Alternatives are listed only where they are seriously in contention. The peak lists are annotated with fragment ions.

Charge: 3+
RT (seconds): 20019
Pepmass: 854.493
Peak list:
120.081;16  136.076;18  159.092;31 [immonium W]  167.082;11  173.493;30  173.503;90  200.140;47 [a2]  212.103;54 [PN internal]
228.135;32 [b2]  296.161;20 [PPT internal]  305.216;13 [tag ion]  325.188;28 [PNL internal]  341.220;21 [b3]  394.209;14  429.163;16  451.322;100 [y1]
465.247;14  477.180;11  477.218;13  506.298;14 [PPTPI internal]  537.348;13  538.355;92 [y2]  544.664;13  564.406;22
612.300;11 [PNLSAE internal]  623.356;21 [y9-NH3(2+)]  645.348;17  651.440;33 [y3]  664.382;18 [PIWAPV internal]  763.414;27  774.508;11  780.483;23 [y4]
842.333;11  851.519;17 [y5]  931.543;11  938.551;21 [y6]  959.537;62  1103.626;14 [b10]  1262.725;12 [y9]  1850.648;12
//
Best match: NILPPTPIWAPVPNLSAELSK[+304.2071], 0.99
Modified residues: a TMTpro tag on K21
Molecular formula: C114[13C]7H194N26[15N]2O32
Calculated monoisotopic mass: 2560.4590 Da
Matched intensity: 59%
Source protein: SEC24 homolog B, COPII coat complex component (Sec24b, Q80ZX0)
Location: 515-535
Measured neutral mass: 2560.457 Da
Order not fixed by the main ion series: N1-I2, P4-A10, P11-V12, P13-L15

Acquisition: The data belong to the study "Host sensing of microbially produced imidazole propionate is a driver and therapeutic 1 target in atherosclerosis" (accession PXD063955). Source organism: Mus musculus. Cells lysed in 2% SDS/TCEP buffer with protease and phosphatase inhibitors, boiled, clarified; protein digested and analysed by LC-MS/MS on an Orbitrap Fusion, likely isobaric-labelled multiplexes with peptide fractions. The protease here was trypsin. Setup: Orbitrap Fusion, HCD.